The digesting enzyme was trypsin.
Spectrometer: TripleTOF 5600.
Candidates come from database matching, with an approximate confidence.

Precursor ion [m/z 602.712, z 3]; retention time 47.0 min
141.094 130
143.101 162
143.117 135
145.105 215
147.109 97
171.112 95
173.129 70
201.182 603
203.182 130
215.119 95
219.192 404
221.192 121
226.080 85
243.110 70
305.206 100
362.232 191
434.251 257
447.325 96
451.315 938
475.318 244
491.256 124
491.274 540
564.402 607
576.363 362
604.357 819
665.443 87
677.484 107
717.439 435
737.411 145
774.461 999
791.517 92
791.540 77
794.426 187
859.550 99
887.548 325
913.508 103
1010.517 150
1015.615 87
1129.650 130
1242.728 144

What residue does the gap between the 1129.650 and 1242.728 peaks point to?
The distance between the peaks is 113.078, which fits the residue mass of leucine or isoleucine (L/I), 113.084.

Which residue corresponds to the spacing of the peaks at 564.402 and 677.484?
Spacing 113.082 -> leucine or isoleucine (L/I), residue mass 113.084.

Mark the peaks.
451.32 -> y(1) | 564.40 -> y(2) | 677.48 -> y(3) | 791.54 -> y(4) | 434.25 -> b(1) | 491.27 -> b(2) | 604.36 -> b(3) | 717.44 -> b(4) | 774.46 -> b(5) | 887.55 -> b(6) | 1015.62 -> b(7) | 1129.65 -> b(8) | 1242.73 -> b(9) | 576.36 -> a(3) | 859.55 -> a(6) | 143.12 -> internal-GL-CO | 171.11 -> internal-GL

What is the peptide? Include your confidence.
1. [iTRAQ8plex]-EGLLGLQNLLK[iTRAQ8plex] (prob. 99%)

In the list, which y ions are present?
y1, y2, y3 and y4.

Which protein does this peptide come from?
CLIP-associating protein 1 (Clasp1, Q80TV8), residues 871 to 881; it is shared, with other genes numbering 1.

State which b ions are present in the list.
b1, b2, b3, b4, b5, b6, b7, b8 and b9.